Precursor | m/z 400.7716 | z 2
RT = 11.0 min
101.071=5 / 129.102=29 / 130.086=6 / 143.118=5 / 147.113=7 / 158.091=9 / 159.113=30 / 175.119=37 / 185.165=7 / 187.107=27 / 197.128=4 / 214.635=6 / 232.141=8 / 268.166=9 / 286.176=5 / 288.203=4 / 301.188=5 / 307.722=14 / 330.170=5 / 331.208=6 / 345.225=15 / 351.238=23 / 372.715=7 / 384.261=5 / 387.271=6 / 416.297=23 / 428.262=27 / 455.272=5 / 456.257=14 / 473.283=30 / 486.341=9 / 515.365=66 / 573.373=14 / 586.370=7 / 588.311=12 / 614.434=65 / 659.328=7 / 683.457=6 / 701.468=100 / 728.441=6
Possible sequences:
- VSVVLRK	confident, 99%
PTMs: none | Molecular formula: C36H69N11O9 | Calculated monoisotopic mass: 799.5280 Da | Error: +0.8 ppm | Share of listed intensity explained: 61% | Cleavages seen: 5 of 6 | Source protein: Protein translocase subunit SecA (secA, B2UPV6) | Location: 1068-1074 | Protein's organism: Akkermansia muciniphila
Identified fragments: [(129.102, "y1-H2O"), (130.086, "y1-NH3"), (147.113, "y1"), (159.113, "a2"), (187.107, "b2"), (268.166, "b3-H2O"), (286.176, "b3"), (307.722, "y5++"), (351.238, "y6++"), (416.297, "y3"), (515.365, "y4"), (614.434, "y5"), (683.457, "y6-H2O"), (701.468, "y6")]

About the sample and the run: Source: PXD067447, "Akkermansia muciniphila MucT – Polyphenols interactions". Species of origin: Akkermansia muciniphila ATCC BAA-835. Sample conditions: strain: MucT (ATCC BAA-835); material: cells; medium: basal medium; treatment: vehicle control; time: 21 h. Proteins were subjected to digestion with trypsin. The mass spectrometer used was Orbitrap Exploris 480, with HCD as the fragmentation method.